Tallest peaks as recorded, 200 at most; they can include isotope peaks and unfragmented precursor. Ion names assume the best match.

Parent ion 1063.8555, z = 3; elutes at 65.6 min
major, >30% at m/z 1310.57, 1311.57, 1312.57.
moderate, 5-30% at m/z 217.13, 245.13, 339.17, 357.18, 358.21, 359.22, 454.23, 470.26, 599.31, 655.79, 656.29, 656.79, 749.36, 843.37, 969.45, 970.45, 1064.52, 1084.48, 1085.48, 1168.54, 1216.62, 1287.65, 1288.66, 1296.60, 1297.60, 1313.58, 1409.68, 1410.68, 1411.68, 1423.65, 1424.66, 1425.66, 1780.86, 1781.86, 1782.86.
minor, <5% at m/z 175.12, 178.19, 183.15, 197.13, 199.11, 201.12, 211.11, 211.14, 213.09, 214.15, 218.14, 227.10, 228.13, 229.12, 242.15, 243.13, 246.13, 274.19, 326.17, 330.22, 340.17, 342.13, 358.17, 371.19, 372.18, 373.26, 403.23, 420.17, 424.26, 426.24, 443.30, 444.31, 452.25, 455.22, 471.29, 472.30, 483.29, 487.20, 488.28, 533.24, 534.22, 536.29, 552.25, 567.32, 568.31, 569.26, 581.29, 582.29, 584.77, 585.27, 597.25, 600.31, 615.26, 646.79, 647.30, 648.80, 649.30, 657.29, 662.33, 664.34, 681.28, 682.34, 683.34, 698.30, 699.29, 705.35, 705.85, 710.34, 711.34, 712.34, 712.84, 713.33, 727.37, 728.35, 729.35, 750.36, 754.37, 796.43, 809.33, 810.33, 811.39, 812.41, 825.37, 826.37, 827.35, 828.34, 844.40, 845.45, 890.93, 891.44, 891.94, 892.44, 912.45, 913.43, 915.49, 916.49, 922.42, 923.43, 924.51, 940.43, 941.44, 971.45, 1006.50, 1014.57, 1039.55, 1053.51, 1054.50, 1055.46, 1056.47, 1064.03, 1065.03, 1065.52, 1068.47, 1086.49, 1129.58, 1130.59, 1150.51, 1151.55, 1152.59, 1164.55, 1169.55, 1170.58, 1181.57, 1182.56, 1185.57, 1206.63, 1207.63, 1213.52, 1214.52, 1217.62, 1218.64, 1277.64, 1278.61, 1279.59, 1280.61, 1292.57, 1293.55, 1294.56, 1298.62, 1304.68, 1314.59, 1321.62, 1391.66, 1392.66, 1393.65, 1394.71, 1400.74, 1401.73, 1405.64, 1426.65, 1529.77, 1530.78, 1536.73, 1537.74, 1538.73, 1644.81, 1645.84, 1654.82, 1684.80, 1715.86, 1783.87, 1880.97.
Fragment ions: {"175.12": "y1 +R", "274.19": "y2 +V", "373.26": "y3 +V", "488.28": "y4 +D", "662.33": "y5 +C[+71.0371]", "749.36": "y6 +S", "969.45": "y8 +GY", "1084.48": "y9 +D", "1213.52": "y10 +E", "1310.57": "y11 +P", "655.79": "y11++", "1423.65": "y12 +L", "712.34": "y12++", "1536.73": "y13 +L", "1780.86": "y15 +PF", "890.93": "y15++", "229.12": "b2 +EV", "357.18": "b3 +Q", "470.26": "b4 +L", "599.31": "b5 +E", "728.35": "b6 +E", "843.37": "b7 +D", "940.43": "b8 +P", "1055.46": "b9 +D", "1168.54": "b10 +L", "1296.60": "b11 +Q", "1409.68": "b12 +L", "534.22": "y9-NH3++", "1292.57": "y11-H2O", "1293.55": "y11-NH3", "646.79": "y11-H2O++", "1405.64": "y12-H2O", "211.11": "b2-H2O", "339.17": "b3-H2O", "452.25": "b4-H2O", "581.29": "b5-H2O", "710.34": "b6-H2O", "825.37": "b7-H2O", "922.42": "b8-H2O", "1391.66": "b12-H2O", "1392.66": "b12-NH3", "201.12": "a2", "183.15": "int. LP-CO", "199.11": "int. PE-CO", "211.14": "int. LP", "213.09": "int. DP", "214.15": "int. QL-CO", "217.13": "int. PF-CO", "227.10": "int. PE", "228.13": "int. VQ", "242.15": "int. QL", "243.13": "int. LE", "245.13": "int. PF", "326.17": "int. PDL", "342.13": "int. EDP", "358.21": "int. LPF", "371.19": "int. QLE", "454.23": "int. PDLQ", "471.29": "int. LPFL", "567.32": "int. PDLQL", "218.14": "int. PF-CO M+1", "246.13": "int. PF M+1", "340.17": "b3-H2O M+1", "359.22": "int. LPF M+1", "472.30": "int. LPFL M+1", "568.31": "int. PDLQL M+1", "582.29": "b5-H2O M+1", "600.31": "b5 M+1", "647.30": "y11-H2O++ M+1", "656.29": "y11++ M+1", "656.79": "y11++ M+2", "657.29": "y11++ M+3", "711.34": "b6-H2O M+1", "712.84": "y12++ M+1", "729.35": "b6 M+1", "750.36": "y6 M+1", "941.44": "b8 M+1", "970.45": "y8 M+1", "971.45": "y8 M+2", "1056.47": "b9 M+1", "1085.48": "y9 M+1", "1086.49": "y9 M+2", "1169.55": "b10 M+1", "1214.52": "y10 M+1", "1294.56": "y11-NH3 M+1", "1297.60": "b11 M+1", "1298.62": "b11 M+2", "1311.57": "y11 M+1", "1312.57": "y11 M+2", "1313.58": "y11 M+3", "1393.65": "b12-NH3 M+1", "1410.68": "b12 M+1", "1411.68": "b12 M+2", "1424.66": "y12 M+1", "1425.66": "y12 M+2", "1426.65": "y12 M+3", "1537.74": "y13 M+1", "1538.73": "y13 M+2", "1781.86": "y15 M+1", "1782.86": "y15 M+2", "1783.87": "y15 M+3"}
Top candidate: EVQLEEDPDLQLPFLLPEDGYSC[+71.0371]DVVR
Confidence in the match: 40%
Close rivals: other [60%]

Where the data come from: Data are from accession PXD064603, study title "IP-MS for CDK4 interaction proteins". Source organism: Homo sapiens. Recorded for this sample: strain: HEK-293T; material: cells; genotype: Flag-CDK4 overexpression; treatment: anti-Flag immunoprecipitation; time: 48 h after transfection; extract: Flag M2-agarose pull-down, SDS-PAGE. The peptides result from digestion with trypsin. Fragmentation was carried out by HCD, with Orbitrap Fusion Lumos as the instrument.